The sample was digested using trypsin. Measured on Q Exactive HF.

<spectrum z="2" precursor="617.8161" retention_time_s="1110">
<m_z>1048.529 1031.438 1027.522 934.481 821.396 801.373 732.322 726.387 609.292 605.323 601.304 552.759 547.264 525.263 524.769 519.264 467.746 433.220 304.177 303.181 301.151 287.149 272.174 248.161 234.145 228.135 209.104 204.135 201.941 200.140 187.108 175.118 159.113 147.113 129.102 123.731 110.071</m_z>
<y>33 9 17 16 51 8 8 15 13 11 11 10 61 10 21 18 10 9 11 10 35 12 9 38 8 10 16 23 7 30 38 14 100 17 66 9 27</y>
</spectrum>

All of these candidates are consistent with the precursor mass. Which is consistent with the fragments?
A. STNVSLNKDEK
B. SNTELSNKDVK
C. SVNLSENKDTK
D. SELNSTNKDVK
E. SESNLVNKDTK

Which one? C, SVNLSENKDTK.

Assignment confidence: very high, 99%
Labelled peaks: 129.102 y1-H2O, 147.113 y1, 159.113 a2, 187.108 b2, 200.140 int. NL-CO, 228.135 int. NL, 248.161 y2, 301.151 b3, 467.746 y8(2+), 524.769 y9(2+), 605.323 y5, 821.396 y7, 934.481 y8, 1048.529 y9